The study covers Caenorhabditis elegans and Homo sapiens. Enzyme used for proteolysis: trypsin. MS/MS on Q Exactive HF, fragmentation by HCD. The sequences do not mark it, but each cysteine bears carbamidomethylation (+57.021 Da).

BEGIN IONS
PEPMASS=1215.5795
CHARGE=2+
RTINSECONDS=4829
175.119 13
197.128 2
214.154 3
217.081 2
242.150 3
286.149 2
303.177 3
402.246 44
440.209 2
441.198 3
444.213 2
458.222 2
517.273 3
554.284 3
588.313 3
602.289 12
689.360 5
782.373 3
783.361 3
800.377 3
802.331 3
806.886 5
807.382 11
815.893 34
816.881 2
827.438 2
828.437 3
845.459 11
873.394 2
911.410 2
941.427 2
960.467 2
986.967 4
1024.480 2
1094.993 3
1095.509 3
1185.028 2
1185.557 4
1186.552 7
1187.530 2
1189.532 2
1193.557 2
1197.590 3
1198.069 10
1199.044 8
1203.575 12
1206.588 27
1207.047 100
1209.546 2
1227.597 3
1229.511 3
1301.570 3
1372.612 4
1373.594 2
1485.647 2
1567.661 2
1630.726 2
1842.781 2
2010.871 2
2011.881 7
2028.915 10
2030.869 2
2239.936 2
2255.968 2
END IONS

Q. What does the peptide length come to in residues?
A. 21 residues in total.

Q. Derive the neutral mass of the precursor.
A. 2429.144 Da, the result of (m/z minus 1.00728) times 2.

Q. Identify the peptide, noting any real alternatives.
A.
  QLSELNDQLADNEDRTADVQR, 0.99

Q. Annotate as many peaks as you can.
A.
y1 +R	175.119
y2 +Q	303.177
y3 +V	402.246
y4 +D	517.273
y5 +A	588.313
y6 +T	689.360
y7 +R	845.459
y10 +NED	1203.575
y10++	602.289
y14++	815.893
y15++ +D	873.394
y17++ +LN	986.967
y19++ +SE	1094.993
b2 +QL	242.150
b4 +SE	458.222
b7 +LND	800.377
b11	1227.597
b18	2028.915
y2-NH3	286.149
y7-H2O	827.438
y7-NH3	828.437
y10-H2O	1185.557
y10-NH3	1186.552
y11-NH3	1301.570
y12-NH3	1372.612
y14-H2O++	806.886
y14-NH3++	807.382
b4-H2O	440.209
b4-NH3	441.198
b5-NH3	554.284
b7-H2O	782.373
b7-NH3	783.361
b8-NH3	911.410
b9-NH3	1024.480
b18-H2O	2010.871
b18-NH3	2011.881
a2	214.154
prec-H2O++	1206.588
prec-NH3++	1207.047
int SE	217.081

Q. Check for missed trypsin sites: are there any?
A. Missed cleavages: 1; C-terminal to R15.

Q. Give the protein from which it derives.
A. Myosin-4 (unc-54, P02566, Caenorhabditis elegans), residues 927 to 947.

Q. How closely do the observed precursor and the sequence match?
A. A theoretical m/z of 1215.5782 puts the error at +1.1 ppm.